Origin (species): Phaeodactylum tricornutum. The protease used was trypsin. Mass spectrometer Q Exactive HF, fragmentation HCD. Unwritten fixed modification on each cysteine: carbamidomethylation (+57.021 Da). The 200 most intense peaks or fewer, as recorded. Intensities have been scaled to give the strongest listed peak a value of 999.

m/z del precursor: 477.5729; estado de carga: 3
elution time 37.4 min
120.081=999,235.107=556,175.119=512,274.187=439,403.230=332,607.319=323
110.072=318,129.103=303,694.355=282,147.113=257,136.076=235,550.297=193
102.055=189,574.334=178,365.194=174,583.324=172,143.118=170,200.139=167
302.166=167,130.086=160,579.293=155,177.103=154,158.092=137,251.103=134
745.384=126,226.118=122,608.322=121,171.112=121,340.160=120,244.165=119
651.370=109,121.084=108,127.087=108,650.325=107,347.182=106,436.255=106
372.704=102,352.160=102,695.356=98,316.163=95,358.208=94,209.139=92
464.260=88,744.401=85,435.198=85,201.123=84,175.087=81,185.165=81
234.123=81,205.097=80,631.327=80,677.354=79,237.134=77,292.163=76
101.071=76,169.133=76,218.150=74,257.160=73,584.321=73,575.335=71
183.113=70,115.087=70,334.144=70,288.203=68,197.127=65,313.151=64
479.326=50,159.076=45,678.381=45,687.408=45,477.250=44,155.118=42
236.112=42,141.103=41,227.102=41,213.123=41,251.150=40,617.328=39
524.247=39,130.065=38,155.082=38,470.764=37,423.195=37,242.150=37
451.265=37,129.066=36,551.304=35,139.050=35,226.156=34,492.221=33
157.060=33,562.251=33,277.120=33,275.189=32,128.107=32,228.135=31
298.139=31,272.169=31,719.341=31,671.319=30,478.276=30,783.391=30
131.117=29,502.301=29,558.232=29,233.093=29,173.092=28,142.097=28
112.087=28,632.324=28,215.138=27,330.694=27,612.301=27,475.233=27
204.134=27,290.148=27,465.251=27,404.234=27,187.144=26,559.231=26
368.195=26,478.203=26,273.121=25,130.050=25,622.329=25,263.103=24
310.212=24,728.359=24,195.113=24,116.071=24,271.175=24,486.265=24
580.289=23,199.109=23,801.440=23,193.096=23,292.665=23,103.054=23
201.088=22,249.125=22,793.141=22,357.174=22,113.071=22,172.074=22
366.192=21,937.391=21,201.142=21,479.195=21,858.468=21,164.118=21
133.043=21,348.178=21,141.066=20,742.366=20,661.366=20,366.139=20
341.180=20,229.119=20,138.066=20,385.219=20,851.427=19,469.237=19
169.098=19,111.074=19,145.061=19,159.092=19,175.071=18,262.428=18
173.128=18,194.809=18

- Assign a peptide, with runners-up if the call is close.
  NIHVDASSGFEVR (secure, 99%)

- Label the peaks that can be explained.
  - 175.12: y1
- 274.19: y2
- 403.23: y3
- 550.30: y4
- 607.32: y5
- 694.36: y6
- 228.14: b2
- 365.19: b3
- 464.26: b4
- 579.29: b5
- 290.15: b5^2
- 650.33: b6
- 158.09: y1-NH3
- 257.16: y2-NH3
- 385.22: y3-H2O
- 347.18: b3-H2O
- 719.34: b7-H2O
- 200.14: a2
- 622.33: a6
- 352.16: HVD internal
- 102.06: Imm-E
- 110.07: Imm-H
- 112.09: Imm-R-NH3
- 120.08: Imm-F
- 111.07: Imm-H isotope
- 121.08: Imm-F isotope
- 201.14: a2 isotope
- 275.19: y2 isotope
- 404.23: y3 isotope
- 551.30: y4 isotope
- 608.32: y5 isotope
- 695.36: y6 isotope